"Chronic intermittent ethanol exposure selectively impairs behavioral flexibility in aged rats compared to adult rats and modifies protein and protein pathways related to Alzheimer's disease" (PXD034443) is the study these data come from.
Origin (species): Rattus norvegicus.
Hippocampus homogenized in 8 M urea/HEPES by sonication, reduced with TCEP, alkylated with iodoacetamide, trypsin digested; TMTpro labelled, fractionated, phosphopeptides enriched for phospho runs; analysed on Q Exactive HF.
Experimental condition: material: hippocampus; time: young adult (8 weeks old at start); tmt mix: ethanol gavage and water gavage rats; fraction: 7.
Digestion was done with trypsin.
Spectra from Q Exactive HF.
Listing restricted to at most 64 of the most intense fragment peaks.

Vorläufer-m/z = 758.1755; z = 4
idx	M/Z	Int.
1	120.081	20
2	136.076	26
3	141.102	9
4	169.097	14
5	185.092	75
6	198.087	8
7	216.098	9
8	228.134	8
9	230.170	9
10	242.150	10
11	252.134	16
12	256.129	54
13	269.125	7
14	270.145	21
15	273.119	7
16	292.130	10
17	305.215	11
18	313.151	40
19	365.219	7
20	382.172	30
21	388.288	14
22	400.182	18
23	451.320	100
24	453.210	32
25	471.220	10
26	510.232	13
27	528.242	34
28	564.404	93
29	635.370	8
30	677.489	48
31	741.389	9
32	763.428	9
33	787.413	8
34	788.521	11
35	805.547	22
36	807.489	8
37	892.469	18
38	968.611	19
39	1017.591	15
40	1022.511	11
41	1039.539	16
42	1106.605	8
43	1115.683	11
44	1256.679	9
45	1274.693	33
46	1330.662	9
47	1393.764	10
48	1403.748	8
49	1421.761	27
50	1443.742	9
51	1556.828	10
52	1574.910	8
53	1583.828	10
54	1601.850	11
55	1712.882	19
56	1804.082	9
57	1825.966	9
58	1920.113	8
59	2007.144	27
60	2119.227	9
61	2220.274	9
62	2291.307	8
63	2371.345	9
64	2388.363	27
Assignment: [Acetyl]-AAAGSAGLPATISDK[TMTpro]QEFYQLLK[TMTpro]
Confidence in the match: high, 99%
Precursor error: -0.0 ppm
Matched intensity: 70%
Cleavages seen: 14 of 22
Order not shown by the fragments: A1-A2, L8-I12, D14-E17
Assigned peaks:
y1 451.32
y2 564.40
b2 185.09
b3 256.13
y3 677.49
b4 313.15
b7 528.24
b6-H2O 453.21
b5-H2O 382.17
y11 2007.14
Imm-Y 136.08
y4 805.55
int(PAT) 270.15
Imm-F 120.08
y5 968.61
b5 400.18
int(PAT-H2O) 252.13
int(PA) 169.10
b7-H2O 510.23
y6 1115.68
cleaved tag 305.22
y4-NH3 788.52
int(YQ) 292.13
b6 471.22
int(QL) 242.15
int(SDK[TMTpro]Q) 763.43
y15-H2O 2371.35
int(AGS) 216.10
int(PA-CO) 141.10
a3 228.13
y10 1920.11
int(SDK[TMTpro]) 635.37
int(AGS-H2O) 198.09
int(GSAG) 273.12